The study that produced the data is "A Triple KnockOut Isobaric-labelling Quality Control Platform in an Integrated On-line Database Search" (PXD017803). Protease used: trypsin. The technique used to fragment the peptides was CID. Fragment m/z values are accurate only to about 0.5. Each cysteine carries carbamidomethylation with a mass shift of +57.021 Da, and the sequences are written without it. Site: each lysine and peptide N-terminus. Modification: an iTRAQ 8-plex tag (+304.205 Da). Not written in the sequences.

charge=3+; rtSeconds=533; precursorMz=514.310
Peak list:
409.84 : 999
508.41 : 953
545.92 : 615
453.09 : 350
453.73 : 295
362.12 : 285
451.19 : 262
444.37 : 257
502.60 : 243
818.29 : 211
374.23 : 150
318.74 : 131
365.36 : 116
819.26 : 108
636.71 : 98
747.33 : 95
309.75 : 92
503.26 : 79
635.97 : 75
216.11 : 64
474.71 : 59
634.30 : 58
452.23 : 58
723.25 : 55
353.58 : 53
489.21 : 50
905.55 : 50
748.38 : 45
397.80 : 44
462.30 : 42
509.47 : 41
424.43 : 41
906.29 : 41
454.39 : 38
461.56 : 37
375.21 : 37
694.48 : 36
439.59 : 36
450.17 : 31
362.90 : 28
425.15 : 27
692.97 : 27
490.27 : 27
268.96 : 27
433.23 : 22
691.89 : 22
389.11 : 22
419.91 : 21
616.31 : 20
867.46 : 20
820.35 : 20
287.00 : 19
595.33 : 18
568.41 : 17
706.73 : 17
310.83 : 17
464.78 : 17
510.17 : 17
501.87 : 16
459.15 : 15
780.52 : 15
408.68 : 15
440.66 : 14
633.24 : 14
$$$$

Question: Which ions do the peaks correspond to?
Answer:
ion	m/z
y3++	318.74
y4++	362.12
b4-H2O++	365.36
b4++	374.23
y5++	397.80
b5++	409.84
y1-H2O	433.23
b6-H2O++	444.37
y1	451.19
y1 M+1	452.23
b6++	453.09
y6++	454.39
b8++	545.92
b3	634.30
y4	723.25
b4	747.33
b4 M+1	748.38
b5	818.29
b5 M+1	819.26
b6	905.55

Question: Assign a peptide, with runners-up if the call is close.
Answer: EVTLASQGK
Estimated probability: 99%
Lower-ranked matches: none

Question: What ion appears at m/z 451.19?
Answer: The ion observed at m/z 451.19 is y1. It represents the last residue (K), charge 1+.

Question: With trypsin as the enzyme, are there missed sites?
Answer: It has none.

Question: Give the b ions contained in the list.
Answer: b3, b4, b5, b6 and b8.

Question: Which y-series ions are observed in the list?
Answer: y1, y3, y4, y5 and y6.